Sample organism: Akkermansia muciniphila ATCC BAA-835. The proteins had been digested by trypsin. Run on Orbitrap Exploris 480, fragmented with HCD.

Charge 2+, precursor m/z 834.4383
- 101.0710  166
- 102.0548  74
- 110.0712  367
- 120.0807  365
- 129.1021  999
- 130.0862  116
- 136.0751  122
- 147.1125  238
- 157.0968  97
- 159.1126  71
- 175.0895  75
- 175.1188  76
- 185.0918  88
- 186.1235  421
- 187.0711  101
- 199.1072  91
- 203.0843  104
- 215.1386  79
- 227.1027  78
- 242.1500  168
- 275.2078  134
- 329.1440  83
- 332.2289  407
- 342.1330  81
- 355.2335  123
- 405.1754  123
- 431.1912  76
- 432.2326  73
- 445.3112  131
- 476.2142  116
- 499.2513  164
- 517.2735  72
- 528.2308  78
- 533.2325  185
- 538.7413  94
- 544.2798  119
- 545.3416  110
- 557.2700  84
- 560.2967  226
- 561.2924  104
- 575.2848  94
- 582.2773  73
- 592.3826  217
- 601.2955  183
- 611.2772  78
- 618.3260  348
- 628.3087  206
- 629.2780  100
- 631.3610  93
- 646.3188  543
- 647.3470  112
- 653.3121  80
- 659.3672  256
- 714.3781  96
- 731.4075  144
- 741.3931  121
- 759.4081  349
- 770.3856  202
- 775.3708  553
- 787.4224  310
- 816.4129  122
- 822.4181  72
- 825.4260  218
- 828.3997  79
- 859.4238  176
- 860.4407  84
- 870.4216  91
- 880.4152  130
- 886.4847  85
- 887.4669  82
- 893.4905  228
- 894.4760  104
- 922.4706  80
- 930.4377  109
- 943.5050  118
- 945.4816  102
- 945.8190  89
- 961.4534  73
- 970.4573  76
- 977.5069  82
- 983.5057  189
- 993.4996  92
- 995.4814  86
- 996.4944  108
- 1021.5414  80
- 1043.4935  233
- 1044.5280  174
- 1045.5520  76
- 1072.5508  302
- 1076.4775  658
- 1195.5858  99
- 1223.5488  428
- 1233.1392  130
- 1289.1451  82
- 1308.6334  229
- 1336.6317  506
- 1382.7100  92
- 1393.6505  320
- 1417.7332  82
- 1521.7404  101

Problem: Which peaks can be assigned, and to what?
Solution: 147.11 [y1] | 275.21 [y2] | 332.23 [y3] | 445.31 [y4] | 592.38 [y5] | 893.49 [y7] | 775.37 [b7] | 961.45 [b8] | 1076.48 [b9] | 538.74 [b9++] | 1223.55 [b10] | 1336.63 [b11] | 1393.65 [b12] | 1521.74 [b13] | 129.10 [y1-H2O] | 130.09 [y1-NH3] | 1308.63 [a11] | 825.43 [parent-H2O++] | 102.05 [immonium E] | 120.08 [immonium F]

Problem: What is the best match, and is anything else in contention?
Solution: GGIREFDWDFIGKK [0.90]
Apparently also in the isolation window: SKFFSPDALANAPEGFECLDAKHPDWKGEK/4 at m/z 834.40, with 647.35 [y5] | 859.42 [y7] | 880.42 [b8] | 993.50 [b9] | 996.49 [y8]